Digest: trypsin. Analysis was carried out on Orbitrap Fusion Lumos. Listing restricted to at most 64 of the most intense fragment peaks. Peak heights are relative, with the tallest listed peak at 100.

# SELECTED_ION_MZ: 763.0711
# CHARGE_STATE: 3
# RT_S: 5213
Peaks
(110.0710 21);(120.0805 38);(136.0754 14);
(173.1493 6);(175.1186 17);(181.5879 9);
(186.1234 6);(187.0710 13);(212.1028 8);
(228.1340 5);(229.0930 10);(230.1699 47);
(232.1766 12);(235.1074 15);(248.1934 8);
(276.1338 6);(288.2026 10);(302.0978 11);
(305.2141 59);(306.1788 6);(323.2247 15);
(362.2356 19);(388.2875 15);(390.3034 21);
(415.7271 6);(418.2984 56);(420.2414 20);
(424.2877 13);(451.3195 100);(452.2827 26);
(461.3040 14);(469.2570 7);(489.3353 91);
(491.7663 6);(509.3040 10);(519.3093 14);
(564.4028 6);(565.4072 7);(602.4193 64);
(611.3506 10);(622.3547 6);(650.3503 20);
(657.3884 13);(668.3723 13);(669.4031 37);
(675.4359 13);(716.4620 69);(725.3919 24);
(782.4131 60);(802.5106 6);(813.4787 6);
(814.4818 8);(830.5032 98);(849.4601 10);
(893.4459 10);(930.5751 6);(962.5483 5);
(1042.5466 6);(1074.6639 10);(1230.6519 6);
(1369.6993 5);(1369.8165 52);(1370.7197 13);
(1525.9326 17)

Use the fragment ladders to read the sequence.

The precursor m/z of 763.0711 at charge 3+ translates to a neutral mass of 2286.191 Da.

y ions, from the C-terminus, starting at water plus a proton (19.018):
y1 451.3195: +432.3017 = K(+304.21)
y2 611.3506: +160.0311 = C(+57.02)
y3 668.3723: +57.0217 = G
y4 725.3919: +57.0196 = G
y5 782.4131: +57.0212 = G
What remains between the final y ion and the whole peptide (MH+)? 1504.79 = residues left unassigned

b ladder (N-terminus first), start = proton (1.007):
b1 418.2984: +417.2911 = L/I with the terminal +304.21
b2 489.3353: +71.0369 = A
b3 602.4193: +113.0840 = L/I
b4 716.4620: +114.0427 = N
b5 830.5032: +114.0412 = N

Across the two ladders, b 830.5032 to the complement of y 782.4131: 675.29 = residues left unassigned

Combined: [TMTpro]-LALNN[gap 675.29]GGGC[Carbamidomethyl]K[TMTpro]. These steps give only the mass of each gap. Any L could be I.

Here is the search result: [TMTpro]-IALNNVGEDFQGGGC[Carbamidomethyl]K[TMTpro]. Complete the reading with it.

Gap 675.29 -> VGEDFQ (675.286)
Calculated mass 2286.192 Da; observed 2286.191 Da.

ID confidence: very strong
Labelled peaks:
120.0805 immonium F
187.0710 internal-GE
228.1340 internal-LN
229.0930 internal-NN
276.1338 internal-FQ
302.0978 internal-GED
305.2141 whole tag
306.1788 y2²⁺
390.3034 a1
418.2984 b1
451.3195 y1
489.3353 b2
602.4193 b3
611.3506 y2
668.3723 y3
716.4620 b4
725.3919 y4
782.4131 y5
802.5106 a5
813.4787 b5-NH3
830.5032 b5
893.4459 y6-NH3